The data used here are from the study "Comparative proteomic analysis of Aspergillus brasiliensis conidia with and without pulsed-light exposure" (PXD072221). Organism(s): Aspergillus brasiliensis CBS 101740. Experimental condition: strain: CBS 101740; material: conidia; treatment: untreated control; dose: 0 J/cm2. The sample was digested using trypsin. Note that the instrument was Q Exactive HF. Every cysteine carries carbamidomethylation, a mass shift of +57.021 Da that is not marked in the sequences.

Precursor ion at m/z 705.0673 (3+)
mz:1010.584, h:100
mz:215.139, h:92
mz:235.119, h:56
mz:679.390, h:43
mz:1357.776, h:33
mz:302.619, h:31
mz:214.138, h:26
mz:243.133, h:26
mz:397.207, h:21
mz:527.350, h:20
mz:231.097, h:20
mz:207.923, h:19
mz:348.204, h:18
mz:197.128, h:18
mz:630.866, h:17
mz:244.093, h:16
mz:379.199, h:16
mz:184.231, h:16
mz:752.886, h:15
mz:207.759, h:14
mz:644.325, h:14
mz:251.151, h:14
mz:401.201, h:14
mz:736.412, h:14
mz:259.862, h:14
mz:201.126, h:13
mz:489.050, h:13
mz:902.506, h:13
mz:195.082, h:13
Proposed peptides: {"ELATEVLPHLPTGVEGPLLK": "90%"}
PTMs: none | Molecular formula: C97H161N23O29 | Monoisotopic mass: 2112.1831 Da | Intensity explained: 64% | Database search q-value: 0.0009 | Precursor neutral mass: 2112.180 Da
Explained peaks: 527.350 [y5]; 1010.584 [y10]; 630.866 [y12++ +HL]; 1357.776 [y13 +P]; 679.390 [y13++]; 243.133 [b2 +EL]; 397.207 [b4-H2O]; 215.139 [a2]; 231.097 [int. TE]; 235.119 [int. PH]; 251.151 [int. HL]; 348.204 [int. LPH]; 401.201 [int. ATEV]